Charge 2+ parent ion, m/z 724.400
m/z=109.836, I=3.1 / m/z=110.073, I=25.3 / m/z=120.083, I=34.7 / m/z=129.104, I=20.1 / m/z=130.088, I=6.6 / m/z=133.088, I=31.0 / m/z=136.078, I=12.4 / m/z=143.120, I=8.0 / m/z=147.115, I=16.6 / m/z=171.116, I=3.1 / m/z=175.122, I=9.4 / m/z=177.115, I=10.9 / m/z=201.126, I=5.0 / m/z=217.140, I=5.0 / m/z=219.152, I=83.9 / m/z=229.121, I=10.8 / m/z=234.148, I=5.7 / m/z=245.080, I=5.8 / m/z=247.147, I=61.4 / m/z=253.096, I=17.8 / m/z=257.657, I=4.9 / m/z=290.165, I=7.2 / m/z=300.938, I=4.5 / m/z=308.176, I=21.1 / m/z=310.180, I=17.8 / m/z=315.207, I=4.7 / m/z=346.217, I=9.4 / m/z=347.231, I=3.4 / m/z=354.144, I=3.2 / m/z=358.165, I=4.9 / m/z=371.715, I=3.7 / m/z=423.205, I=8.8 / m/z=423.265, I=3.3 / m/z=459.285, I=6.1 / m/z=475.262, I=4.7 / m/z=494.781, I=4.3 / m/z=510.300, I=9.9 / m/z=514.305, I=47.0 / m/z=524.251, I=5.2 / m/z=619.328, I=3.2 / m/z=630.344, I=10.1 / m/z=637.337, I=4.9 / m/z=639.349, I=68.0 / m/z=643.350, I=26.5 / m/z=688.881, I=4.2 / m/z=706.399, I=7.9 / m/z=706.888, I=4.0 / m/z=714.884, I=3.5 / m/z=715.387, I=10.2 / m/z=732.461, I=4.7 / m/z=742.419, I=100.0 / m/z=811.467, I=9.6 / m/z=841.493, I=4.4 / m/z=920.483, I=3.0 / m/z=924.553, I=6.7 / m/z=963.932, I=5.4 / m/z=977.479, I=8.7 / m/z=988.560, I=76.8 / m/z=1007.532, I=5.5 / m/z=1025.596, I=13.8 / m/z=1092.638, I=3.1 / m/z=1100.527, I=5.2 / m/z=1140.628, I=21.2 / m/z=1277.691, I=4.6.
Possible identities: {"AVHDTLSTISLYK": "high, 99%"}
Mods: none | Molecular formula: C65H106N16O21 | Backbone bonds with an ion: 10 of 12 | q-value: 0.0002 | Protein match: Peptidoglycan binding domain protein (BN424_mp0035, A0A1Z5AWZ2) | Species: Carnobacterium maltaromaticum | Neutral mass: 1446.785 Da | Stretches of unproven order: S7-I9
Assignments:
147.115: y1
310.180: y2
423.265: y3
510.300: y4
811.467: y7
924.553: y8
1025.596: y9
1140.628: y10
1277.691: y11
639.349: y11++
688.881: y12++
171.116: b2
308.176: b3
423.205: b4
524.251: b5
637.337: b6
129.104: y1-H2O
130.088: y1-NH3
630.344: y11-H2O++
290.165: b3-H2O
619.328: b6-H2O
1007.532: b10-H2O
143.120: a2
354.144: internal-HDT
110.073: imm(H)
136.078: imm(Y)

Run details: Recorded for this sample: material: bacterial cells; medium: meat simulation medium; time: exponential growth phase. Digest: trypsin. Tandem mass spectra were obtained on Q Exactive HF-X by means of HCD fragmentation.